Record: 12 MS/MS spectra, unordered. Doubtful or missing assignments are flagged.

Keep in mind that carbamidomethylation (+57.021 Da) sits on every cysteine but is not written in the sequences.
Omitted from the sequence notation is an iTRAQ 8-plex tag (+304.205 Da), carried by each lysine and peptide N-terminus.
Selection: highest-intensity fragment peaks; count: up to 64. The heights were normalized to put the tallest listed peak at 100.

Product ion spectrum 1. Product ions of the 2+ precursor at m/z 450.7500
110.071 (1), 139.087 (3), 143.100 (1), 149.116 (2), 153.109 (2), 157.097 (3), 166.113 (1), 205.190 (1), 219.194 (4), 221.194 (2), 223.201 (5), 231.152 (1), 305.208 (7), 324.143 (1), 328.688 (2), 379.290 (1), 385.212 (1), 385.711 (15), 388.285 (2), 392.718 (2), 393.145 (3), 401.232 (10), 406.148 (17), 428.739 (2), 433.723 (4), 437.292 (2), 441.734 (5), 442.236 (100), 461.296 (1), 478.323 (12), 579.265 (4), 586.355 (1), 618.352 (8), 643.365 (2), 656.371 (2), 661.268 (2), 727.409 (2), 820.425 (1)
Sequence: unassigned

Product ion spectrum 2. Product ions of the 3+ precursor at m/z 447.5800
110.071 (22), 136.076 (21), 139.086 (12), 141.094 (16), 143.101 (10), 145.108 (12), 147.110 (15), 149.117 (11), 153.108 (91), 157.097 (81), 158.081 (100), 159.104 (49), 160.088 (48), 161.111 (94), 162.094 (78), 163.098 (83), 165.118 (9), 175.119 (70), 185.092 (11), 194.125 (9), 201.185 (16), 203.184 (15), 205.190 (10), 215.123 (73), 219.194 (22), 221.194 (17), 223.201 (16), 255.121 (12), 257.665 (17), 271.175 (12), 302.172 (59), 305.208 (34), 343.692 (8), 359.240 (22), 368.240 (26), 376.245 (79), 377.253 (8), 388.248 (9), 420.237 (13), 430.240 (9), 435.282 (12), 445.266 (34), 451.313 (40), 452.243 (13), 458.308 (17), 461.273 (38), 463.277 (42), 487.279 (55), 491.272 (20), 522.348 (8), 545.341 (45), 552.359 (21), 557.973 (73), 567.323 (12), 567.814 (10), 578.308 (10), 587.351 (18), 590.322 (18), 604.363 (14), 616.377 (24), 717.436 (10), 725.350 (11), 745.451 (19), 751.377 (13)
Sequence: M[+15.9949]DGTASVALR
Chance of being right: 85%
Could also be: none of these [15%]
Annotation: 175.119 -> y1, 271.175 -> y2-NH3, 359.240 -> y3, 452.243 -> b1, 458.308 -> y4, 545.341 -> y5, 616.377 -> y6, 725.350 -> b4

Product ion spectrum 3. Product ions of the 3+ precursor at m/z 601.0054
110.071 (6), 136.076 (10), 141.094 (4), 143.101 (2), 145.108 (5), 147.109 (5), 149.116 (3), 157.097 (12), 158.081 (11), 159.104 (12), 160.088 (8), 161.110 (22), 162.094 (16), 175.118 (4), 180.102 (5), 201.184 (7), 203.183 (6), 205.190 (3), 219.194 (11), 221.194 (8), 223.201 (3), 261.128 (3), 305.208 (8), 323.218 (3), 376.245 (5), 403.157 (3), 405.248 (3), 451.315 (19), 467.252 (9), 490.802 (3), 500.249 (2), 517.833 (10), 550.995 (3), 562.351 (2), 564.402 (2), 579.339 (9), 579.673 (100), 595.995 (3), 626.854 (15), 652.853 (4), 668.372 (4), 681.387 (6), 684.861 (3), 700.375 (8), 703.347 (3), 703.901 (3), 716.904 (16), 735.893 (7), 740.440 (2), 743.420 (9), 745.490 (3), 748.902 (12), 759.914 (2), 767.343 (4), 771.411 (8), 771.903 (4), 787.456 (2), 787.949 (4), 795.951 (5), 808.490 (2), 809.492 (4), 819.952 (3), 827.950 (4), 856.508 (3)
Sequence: no peptide assigned

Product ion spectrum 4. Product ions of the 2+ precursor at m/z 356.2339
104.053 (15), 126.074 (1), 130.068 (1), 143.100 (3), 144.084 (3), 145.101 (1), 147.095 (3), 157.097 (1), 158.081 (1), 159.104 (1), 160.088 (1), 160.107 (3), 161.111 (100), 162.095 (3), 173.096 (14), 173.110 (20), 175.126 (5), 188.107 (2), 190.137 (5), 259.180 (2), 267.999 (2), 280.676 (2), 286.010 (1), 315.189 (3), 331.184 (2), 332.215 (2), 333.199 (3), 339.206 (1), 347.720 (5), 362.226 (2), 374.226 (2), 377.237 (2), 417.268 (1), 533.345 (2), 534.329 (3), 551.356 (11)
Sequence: unassigned

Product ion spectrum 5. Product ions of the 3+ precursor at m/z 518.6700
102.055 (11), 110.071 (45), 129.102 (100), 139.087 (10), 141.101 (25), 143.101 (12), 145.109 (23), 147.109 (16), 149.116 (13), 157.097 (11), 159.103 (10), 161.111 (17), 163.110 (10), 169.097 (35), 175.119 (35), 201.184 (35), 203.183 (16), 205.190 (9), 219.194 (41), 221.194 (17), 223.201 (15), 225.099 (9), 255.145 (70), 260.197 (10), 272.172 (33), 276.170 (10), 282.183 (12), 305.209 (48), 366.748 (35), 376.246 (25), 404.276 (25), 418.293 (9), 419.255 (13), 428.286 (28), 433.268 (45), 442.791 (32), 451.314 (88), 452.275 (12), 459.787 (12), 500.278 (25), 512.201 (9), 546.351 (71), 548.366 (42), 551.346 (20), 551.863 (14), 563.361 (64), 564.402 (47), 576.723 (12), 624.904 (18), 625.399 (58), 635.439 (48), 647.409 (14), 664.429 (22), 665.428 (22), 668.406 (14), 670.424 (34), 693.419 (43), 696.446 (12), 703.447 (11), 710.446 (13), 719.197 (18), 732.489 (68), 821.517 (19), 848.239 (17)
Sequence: FKPLITAR
Chance of being right: 25%
Could also be: none of these [75%]
Annotation: 175.119 -> y1, 305.209 -> cleaved tag, 442.791 -> b2++, 452.275 -> b1, 551.863 -> y7++, 670.424 -> y6

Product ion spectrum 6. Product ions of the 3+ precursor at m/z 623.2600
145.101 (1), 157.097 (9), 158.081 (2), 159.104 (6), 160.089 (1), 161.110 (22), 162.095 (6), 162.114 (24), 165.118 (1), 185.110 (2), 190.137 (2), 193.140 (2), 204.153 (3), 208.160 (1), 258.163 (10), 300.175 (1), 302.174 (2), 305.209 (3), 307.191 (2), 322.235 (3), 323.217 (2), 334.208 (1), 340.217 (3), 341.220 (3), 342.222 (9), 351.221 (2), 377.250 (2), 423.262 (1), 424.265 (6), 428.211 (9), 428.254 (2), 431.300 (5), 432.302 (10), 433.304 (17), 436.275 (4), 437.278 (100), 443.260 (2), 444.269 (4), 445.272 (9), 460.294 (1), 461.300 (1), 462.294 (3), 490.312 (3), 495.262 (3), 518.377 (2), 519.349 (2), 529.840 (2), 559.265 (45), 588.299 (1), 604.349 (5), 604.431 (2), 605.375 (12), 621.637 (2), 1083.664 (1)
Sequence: none found

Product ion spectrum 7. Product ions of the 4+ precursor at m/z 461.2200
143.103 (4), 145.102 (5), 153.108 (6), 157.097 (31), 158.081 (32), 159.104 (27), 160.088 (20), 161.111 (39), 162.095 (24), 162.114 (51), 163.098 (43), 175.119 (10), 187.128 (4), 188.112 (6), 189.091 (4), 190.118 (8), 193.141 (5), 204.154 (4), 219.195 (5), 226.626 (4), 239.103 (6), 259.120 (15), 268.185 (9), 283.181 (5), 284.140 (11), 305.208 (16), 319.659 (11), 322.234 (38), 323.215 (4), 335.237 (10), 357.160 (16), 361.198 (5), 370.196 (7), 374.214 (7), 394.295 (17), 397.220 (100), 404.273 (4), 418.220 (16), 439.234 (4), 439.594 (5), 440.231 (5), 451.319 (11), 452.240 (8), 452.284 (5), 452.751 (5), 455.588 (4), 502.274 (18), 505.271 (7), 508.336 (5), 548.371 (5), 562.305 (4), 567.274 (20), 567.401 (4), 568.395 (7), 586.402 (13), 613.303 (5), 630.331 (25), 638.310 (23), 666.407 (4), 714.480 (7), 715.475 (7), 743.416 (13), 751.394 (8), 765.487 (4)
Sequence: unknown

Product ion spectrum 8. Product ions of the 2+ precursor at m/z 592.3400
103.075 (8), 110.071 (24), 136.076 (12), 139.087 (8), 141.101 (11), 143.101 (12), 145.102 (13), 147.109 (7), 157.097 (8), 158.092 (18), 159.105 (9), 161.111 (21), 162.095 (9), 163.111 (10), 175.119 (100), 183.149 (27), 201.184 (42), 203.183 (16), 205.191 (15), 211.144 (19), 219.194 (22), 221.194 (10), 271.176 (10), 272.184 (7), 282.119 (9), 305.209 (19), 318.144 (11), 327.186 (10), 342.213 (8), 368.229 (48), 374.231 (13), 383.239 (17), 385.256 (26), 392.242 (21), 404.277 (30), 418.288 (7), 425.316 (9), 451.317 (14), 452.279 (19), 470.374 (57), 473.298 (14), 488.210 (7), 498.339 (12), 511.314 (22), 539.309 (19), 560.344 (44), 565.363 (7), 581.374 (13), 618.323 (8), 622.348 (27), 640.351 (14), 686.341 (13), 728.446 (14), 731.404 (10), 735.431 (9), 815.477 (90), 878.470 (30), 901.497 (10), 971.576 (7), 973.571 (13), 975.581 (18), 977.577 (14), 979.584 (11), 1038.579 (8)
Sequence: SFM[+15.9949]IPIR
Chance of being right: 70%
Could also be: none of these [30%]
Annotation: 158.092 -> y1-NH3, 175.119 -> y1, 271.176 -> y2-NH3, 305.209 -> cleaved tag, 368.229 -> y3-NH3, 385.256 -> y3, 392.242 -> b1, 498.339 -> y4, 511.314 -> a2, 539.309 -> b2, 560.344 -> precursor-CH4SO++, 581.374 -> y5-CH4SO, 622.348 -> b3-CH4SO, 686.341 -> b3, 728.446 -> y6-CH4SO, 735.431 -> b4-CH4SO, 878.470 -> b5-H2O

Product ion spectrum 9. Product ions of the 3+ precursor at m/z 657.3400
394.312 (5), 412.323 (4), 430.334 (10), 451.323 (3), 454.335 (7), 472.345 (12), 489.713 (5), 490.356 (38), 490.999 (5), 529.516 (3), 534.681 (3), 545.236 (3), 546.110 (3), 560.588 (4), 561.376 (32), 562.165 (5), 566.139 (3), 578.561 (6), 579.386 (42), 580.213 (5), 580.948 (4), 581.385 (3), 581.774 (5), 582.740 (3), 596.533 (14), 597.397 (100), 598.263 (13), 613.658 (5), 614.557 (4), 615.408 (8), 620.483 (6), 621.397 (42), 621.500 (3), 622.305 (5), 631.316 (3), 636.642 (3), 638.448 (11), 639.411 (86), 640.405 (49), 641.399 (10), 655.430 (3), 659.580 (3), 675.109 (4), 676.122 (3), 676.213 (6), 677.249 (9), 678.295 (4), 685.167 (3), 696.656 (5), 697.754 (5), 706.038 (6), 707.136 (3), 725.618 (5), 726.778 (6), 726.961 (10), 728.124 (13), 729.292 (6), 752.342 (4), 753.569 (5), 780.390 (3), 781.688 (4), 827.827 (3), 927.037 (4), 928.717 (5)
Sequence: no confident match

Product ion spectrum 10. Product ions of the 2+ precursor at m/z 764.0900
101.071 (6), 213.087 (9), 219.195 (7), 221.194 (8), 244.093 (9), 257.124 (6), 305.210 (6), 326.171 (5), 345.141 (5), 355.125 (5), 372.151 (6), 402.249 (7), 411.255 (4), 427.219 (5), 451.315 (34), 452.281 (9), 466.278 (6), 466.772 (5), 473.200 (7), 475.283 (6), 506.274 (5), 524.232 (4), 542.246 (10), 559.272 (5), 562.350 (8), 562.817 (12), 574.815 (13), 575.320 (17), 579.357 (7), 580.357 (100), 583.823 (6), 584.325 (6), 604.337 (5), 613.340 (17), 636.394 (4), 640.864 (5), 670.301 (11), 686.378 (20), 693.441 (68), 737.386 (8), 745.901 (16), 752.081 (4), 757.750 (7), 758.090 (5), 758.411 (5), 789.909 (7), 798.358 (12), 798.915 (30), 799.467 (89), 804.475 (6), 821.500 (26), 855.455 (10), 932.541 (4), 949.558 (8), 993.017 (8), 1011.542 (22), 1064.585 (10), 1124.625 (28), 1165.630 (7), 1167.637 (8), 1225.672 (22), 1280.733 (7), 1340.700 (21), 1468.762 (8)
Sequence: no peptide assigned

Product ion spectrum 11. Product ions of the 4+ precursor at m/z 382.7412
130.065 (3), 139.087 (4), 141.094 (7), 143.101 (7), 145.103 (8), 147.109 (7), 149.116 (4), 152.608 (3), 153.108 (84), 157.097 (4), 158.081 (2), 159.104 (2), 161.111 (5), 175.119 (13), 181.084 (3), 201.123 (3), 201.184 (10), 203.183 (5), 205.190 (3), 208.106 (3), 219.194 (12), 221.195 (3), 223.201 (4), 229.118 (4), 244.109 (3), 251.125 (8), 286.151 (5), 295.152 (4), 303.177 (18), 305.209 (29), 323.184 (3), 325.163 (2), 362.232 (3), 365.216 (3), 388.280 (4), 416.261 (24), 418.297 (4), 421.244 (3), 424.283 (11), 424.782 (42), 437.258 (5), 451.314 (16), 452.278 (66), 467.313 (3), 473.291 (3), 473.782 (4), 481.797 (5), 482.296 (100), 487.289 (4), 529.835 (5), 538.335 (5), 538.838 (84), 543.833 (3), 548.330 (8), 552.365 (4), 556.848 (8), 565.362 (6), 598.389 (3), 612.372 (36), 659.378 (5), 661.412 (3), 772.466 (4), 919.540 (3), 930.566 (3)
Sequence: FLDKIQR
Chance of being right: 98%
Annotation: 175.119 -> y1, 201.123 -> internal-LD-CO, 229.118 -> internal-LD, 286.151 -> y2-NH3, 303.177 -> y2, 305.209 -> cleaved tag, 416.261 -> y3, 424.283 -> a1, 424.782 -> y4++, 452.278 -> b1, 473.291 -> y5-H2O++, 473.782 -> y5-NH3++, 482.296 -> y5++, 529.835 -> y6-H2O++, 538.838 -> y6++, 548.330 -> b4-NH3++, 556.848 -> b4++, 565.362 -> b2, 661.412 -> internal-LDK

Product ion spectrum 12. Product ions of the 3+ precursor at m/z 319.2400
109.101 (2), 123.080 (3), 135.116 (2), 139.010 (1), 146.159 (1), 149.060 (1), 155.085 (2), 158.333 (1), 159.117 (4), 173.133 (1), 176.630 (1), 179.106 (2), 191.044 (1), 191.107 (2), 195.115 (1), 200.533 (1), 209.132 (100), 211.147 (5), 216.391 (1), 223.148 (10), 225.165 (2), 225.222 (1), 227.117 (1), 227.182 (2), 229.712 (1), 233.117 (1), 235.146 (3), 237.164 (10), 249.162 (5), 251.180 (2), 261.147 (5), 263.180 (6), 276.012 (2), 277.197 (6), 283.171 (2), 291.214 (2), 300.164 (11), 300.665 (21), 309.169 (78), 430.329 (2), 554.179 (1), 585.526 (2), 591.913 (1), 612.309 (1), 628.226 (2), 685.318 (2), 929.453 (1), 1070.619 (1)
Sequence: unknown

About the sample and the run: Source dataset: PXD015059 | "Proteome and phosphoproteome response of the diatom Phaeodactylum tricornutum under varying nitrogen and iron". Species of origin: Phaeodactylum tricornutum. Proteolysis was carried out with trypsin. Measured on LTQ Orbitrap Velos.